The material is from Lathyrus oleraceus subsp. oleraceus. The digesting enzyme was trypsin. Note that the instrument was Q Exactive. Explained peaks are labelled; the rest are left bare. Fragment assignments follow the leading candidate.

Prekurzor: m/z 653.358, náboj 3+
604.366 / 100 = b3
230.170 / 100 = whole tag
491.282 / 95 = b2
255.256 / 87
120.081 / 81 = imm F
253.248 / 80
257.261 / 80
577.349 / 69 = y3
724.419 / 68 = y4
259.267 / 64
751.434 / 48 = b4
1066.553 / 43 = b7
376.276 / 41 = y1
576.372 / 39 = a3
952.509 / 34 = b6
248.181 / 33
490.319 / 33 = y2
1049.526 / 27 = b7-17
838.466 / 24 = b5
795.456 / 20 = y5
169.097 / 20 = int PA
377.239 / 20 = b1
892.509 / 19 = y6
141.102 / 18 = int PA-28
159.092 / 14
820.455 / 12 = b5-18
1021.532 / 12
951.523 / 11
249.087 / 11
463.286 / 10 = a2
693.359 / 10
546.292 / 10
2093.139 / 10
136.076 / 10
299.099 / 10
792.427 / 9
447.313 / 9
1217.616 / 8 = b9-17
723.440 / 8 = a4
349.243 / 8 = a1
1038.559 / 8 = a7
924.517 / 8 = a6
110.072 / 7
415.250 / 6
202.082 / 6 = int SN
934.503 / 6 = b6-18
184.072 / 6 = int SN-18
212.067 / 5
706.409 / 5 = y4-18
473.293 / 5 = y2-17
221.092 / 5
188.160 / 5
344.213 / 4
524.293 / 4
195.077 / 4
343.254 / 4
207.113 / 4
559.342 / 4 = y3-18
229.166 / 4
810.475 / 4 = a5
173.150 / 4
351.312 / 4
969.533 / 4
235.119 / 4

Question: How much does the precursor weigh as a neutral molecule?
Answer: 1957.052 Da, found by subtracting 1.00728 from the m/z and multiplying the difference by 3.

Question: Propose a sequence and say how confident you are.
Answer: [TMT6plex]-FNIFSNNPAFSNK[TMT6plex]
Probability: 0.99

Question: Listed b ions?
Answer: b1, b2, b3, b4, b5, b6 and b7.